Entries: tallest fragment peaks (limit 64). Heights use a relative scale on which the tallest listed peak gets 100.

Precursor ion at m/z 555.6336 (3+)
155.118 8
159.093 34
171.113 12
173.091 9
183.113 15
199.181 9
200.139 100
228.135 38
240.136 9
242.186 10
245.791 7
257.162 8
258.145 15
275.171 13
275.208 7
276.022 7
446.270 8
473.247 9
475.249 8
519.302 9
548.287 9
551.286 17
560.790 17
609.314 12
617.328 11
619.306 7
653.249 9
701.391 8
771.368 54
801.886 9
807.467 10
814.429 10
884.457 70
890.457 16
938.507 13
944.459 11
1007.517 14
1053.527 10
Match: VAGISLAYSSVQDVQK [0.90]
Modifications: none
Elemental formula: C73H121N19O25
Bonds covered: 6 of 15
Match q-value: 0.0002
Ions assigned:
171.113	b2
200.139	a3
228.135	b3
257.162	y2-H2O
258.145	y2-NH3
275.171	y2
617.328	y5
890.457	y8
1053.527	y9

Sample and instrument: The material is from Mus musculus. The proteins underwent trypsin digestion. Run on Orbitrap Exploris 480, fragmented with HCD.